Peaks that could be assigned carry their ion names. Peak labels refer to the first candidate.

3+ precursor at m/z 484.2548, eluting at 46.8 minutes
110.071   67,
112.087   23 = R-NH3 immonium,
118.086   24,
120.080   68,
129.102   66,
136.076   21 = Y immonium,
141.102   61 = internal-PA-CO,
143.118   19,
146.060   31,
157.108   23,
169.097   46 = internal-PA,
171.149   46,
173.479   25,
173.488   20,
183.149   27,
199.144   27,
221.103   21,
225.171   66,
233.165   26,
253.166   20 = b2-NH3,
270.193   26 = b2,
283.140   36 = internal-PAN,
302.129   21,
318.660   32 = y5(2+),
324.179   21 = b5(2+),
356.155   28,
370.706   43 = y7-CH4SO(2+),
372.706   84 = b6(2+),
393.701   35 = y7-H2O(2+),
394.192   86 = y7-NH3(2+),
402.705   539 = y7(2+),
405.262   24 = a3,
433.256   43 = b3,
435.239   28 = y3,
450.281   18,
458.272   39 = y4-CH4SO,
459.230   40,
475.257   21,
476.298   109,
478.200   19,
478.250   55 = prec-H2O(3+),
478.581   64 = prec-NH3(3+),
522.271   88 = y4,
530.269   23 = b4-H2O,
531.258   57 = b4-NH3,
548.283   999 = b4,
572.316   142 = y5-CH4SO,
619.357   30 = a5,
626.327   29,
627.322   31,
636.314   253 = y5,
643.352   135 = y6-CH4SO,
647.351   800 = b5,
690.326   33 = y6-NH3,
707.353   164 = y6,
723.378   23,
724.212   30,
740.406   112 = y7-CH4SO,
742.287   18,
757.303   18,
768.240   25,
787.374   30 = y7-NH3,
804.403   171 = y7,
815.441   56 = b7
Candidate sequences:
1. RLYDVPANSM[+15.9949]RL - confident, 99%
Modifications: oxidation on M10; Calculated monoisotopic mass: 1449.7398 Da; Precursor error: +1.9 ppm; Cleavages seen: 8 of 11; Taxon: Homo sapiens; Observed mass: 1449.743 Da

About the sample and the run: The analysed material came from Homo sapiens. Recorded for this sample: run type: fraction series; strain: SK-N-MC expressing HLA-A*02:01; material: cells; health: Ewing sarcoma; treatment: interferon gamma; dose: 100 IU/mL; time: 24 h; extract: HLA class I peptides (bb7.2 immunoprecipitation); fraction: 1. The analysis was done without digesting the sample with a protease. Acquisition: HCD on Orbitrap Fusion.